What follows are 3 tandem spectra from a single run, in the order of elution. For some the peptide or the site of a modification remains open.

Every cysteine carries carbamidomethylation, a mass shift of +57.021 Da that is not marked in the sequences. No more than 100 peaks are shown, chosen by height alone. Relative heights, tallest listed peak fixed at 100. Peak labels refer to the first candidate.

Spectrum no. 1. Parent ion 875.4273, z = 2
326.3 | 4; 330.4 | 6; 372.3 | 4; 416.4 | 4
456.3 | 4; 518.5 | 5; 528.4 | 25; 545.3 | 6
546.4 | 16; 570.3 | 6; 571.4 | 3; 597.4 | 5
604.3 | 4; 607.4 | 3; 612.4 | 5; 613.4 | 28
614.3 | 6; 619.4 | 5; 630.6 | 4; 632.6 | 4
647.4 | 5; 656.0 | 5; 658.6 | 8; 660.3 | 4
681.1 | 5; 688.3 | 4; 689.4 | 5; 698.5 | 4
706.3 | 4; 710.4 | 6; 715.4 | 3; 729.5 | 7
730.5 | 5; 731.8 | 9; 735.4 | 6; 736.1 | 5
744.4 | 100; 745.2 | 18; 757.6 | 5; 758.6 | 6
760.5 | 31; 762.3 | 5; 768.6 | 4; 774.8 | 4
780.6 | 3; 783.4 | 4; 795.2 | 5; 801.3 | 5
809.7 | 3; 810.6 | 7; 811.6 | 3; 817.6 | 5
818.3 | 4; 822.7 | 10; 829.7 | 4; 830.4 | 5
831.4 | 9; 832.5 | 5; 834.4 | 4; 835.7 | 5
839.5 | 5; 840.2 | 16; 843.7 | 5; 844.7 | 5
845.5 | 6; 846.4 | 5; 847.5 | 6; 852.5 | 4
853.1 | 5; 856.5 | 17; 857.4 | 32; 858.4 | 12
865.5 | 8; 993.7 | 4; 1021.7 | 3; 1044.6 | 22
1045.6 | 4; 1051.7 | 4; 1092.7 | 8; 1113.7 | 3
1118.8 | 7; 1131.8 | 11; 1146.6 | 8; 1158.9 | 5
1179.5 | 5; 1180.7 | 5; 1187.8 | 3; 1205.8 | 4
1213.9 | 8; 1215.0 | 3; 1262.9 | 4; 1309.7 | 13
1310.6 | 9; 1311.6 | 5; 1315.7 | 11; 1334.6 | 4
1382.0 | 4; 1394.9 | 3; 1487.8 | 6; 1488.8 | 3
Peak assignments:
416.4 → y3
545.3 → y4
658.6 → y5
757.6 → y6
1044.6 → y9
1131.8 → y10
1262.9 → y11
744.4 → y13++
619.4 → b5
706.3 → b6
993.7 → b9
1092.7 → b10
1205.8 → b11
1334.6 → b12
528.4 → y4-NH3
689.4 → b6-NH3
847.5 → b8-NH3
1045.6 → y9 isotope
Rank 1: MMPQMSGTEVLEQIR
Estimated probability: 0.99
Mass error: +8.1 ppm
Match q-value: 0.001
Source protein: DNA-binding response regulator (MXAN_5592, Q1D0U2)

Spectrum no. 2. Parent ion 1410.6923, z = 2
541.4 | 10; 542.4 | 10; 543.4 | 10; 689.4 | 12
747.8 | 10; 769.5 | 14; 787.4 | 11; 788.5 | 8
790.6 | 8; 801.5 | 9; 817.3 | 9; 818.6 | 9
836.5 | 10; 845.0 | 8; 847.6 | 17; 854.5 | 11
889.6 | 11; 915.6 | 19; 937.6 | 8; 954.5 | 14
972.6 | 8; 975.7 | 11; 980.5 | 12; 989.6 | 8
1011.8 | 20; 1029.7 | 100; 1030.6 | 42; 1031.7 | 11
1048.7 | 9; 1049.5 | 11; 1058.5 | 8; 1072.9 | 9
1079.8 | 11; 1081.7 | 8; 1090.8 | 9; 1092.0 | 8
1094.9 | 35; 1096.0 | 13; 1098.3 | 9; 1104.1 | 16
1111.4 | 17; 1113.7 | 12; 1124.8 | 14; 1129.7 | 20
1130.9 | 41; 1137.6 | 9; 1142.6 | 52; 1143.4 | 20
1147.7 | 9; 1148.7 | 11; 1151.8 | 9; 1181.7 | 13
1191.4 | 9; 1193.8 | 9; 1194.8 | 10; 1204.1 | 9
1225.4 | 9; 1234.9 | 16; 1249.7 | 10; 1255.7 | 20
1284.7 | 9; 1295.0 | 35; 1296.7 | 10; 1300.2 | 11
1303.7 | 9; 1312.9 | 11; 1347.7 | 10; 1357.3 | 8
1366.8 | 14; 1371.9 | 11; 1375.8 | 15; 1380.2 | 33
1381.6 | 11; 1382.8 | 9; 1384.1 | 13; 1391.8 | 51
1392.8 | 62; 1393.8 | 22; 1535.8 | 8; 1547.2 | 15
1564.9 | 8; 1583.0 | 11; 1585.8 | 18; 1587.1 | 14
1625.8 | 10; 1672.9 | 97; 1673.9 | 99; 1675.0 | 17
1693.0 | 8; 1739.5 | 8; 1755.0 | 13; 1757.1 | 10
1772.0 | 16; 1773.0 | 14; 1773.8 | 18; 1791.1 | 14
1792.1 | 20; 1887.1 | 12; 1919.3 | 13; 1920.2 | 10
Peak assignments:
801.5 → y8
915.6 → y9
972.6 → y10
1029.7 → y11
1142.6 → y12
1255.7 → y13
1585.8 → y16
1672.9 → y17
1772.0 → y18
1130.9 → y22++
1181.7 → y23++
787.4 → b8
1147.7 → b11
1564.9 → b15
954.5 → y10-H2O
541.4 → b6-H2O
769.5 → b8-H2O
1773.8 → b17-NH3
1030.6 → y11 isotope
1143.4 → y12 isotope
1673.9 → y17 isotope
1773.0 → y18 isotope
Rank 1: ALDGTTPMNFVSTNDIIGGNSGSPVINK at M+1
Estimated probability: 0.90
Source protein: Dipeptidyl-peptidase (MXAN_3774, Q1D5W7)

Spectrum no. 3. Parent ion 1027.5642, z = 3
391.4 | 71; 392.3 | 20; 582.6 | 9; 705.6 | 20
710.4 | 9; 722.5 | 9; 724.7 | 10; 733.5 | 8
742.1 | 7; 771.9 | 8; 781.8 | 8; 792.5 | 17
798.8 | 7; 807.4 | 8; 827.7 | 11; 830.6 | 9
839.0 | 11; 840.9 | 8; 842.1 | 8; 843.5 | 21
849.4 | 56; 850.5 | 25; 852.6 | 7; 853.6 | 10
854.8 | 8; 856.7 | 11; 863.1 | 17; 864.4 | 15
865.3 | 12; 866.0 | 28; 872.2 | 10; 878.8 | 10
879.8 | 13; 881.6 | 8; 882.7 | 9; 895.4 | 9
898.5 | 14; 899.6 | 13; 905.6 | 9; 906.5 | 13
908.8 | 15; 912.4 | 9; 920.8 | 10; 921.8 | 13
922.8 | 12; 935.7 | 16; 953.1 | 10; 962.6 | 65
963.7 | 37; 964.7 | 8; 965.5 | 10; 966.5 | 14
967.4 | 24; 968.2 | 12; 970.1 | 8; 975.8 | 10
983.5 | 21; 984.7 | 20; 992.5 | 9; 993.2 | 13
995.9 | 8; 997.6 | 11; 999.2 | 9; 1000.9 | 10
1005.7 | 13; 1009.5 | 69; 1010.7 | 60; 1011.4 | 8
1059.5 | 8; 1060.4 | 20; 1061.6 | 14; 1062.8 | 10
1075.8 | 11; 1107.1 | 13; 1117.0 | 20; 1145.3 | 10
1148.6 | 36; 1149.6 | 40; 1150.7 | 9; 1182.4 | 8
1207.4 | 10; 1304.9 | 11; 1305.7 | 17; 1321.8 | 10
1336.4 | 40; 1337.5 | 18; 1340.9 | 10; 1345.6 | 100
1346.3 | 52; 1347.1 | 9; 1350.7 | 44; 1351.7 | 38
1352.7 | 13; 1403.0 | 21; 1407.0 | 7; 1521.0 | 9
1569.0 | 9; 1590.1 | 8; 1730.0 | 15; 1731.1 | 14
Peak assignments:
391.4 → y3
705.6 → y7
792.5 → y8
849.4 → y9
962.6 → y10
1148.6 → y12
1304.9 → y14
1730.0 → y18
866.0 → y18++
1403.0 → y29++
935.7 → y29+++
781.8 → b15++
967.4 → b19++
1060.4 → b21++
1117.0 → b22++
1145.3 → b23++
1345.6 → b28++
1149.6 → b11-H2O
392.3 → y3 isotope
850.5 → y9 isotope
963.7 → y10 isotope
1150.7 → b11-H2O isotope
1731.1 → y18 isotope
Rank 1: FEPAPVRPGN(+0.98)TALPLNTGVSVIGSGSGIPFK
Estimated probability: 0.30
Next best: FEPAPVRPGNTALPLN(+0.98)TGVSVIGSGSGIPFK (prob. 0.25); FEPAPVR(+0.98)PGNTALPLNTGVSVIGSGSGIPFK (prob. 0.15); FEPAPVRPGNTALPLNTGVSVIGSGSGIPFK at M+1 (prob. 0.05); something else (prob. 0.25)

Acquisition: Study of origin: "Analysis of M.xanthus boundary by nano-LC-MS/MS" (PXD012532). The material is from Myxococcus xanthus DK 1622. Proteomics of Myxococcus xanthus colony boundaries formed between wild-type DK1622 and the incompatible immunity mutant ΔMXAN_0049 on agar plates. Cells from the boundary zone are compared with cells from non-boundary interaction zones (DK1622 against DK1622 and ΔMXAN_0049 against ΔMXAN_0049), with three biological replicates each. The sample: strain: DK1622; material: colony cells from interaction zone; medium: CTT agar (1.5%); pairing: wild type with wild type (non-boundary); genotype: wild type. Digestion: trypsin. Instrument: LTQ Orbitrap Velos (fragmentation by CID). Fragment tolerance: 0.5 m/z.